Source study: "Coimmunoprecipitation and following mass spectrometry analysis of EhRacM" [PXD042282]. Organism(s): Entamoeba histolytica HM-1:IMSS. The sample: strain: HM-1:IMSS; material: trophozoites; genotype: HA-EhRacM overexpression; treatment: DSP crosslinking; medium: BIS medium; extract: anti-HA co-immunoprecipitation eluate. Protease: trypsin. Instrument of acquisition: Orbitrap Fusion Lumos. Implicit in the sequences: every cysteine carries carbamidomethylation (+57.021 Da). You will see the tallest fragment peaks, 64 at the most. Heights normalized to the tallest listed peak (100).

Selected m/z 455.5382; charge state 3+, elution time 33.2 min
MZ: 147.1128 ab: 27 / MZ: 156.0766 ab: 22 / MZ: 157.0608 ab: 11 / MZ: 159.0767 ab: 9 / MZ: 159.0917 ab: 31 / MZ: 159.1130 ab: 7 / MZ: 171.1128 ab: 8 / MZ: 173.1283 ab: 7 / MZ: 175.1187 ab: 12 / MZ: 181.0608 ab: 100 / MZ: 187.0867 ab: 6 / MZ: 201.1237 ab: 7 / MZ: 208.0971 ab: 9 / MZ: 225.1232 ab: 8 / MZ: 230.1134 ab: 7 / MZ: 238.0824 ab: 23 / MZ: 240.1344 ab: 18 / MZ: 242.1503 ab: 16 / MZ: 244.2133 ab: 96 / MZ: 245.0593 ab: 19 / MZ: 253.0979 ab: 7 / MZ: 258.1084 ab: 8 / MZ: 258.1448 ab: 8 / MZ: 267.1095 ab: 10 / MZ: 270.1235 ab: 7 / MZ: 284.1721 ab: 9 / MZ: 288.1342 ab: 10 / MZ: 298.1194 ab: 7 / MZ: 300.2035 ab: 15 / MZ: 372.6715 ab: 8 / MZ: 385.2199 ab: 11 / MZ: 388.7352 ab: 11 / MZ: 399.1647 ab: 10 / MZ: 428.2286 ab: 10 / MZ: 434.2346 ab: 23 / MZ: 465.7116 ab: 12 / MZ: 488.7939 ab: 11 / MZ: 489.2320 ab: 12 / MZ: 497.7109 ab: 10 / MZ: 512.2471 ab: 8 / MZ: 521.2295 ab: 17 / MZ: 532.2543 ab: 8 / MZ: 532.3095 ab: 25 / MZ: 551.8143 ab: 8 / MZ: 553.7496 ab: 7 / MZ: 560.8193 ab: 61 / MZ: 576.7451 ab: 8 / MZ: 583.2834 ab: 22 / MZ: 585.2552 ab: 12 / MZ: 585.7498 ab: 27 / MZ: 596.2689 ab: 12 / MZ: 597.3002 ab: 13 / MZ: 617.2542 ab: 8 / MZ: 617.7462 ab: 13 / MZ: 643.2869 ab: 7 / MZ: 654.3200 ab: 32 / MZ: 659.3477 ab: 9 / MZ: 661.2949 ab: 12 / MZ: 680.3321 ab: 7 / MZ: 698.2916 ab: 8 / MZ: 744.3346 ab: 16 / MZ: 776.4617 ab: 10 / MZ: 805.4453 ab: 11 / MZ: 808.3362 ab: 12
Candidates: {"LQEWM(ox)EM(ox)THK": "99%"}
Modified residues: oxidation on M5 and oxidation on M7
Molecular formula: C58H89N15O19S2
Calculated mass: 1363.5901 Da
Precursor mass error: +2.0 ppm
Backbone bonds with an ion: 8 of 9
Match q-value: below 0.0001
Precursor neutral mass: 1363.593 Da
Residues the ladder does not order: L1-Q2
Marked peaks: y(1) at 147.1128; imm. W at 159.0917; b(2)-NH3 at 225.1232; b(2) at 242.1503; y(2) at 284.1721; y(3) at 385.2199; y(7)-CH4SO(2+) at 465.7116; y(7)(2+) at 497.7109; y(4) at 532.2543; y(5)-CH4SO at 597.3002; y(9)-H2O(2+) at 617.2542; y(9)-NH3(2+) at 617.7462; y(5)-H2O at 643.2869; y(5) at 661.2949; y(6)-CH4SO at 744.3346; y(6) at 808.3362